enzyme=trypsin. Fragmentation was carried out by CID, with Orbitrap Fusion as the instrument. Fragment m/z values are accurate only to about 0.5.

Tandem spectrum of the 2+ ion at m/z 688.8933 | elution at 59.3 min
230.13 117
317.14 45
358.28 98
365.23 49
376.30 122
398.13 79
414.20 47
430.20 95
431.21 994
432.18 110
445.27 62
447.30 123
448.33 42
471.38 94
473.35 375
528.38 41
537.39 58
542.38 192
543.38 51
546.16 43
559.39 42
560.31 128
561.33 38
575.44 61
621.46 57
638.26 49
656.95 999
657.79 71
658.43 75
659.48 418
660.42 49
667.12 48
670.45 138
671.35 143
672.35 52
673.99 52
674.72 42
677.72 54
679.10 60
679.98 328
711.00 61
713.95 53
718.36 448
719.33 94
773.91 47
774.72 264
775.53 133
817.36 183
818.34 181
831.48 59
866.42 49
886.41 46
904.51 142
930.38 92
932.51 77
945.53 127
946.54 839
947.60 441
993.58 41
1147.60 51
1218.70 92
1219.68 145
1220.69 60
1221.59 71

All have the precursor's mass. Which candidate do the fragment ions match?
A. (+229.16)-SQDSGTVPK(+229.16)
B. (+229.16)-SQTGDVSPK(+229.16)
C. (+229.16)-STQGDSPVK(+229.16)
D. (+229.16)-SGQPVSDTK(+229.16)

Candidate B: (+229.16)-SQTGDVSPK(+229.16). b and y ions matched to peaks: 8 for A, 13 for B, 7 for C and 3 for D.

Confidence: 99%
Marked peaks: b(5) (718.36), y(4) (659.48), y(2) (473.35), prec-H2O 2+ (679.98), y(3)-H2O (542.38), b(6) (817.36), b(7) (904.51), y(3) (560.31), y(1) (376.30), y(1)-H2O (358.28), b(5) 13C (719.33), y(7) (932.51), b(2) (445.27), a(4) (575.44), y(6) (831.48), y(4) 13C (660.42), b(7)-H2O (886.41), b(1) (317.14), b(3)-H2O (528.38), y(3) 13C (561.33)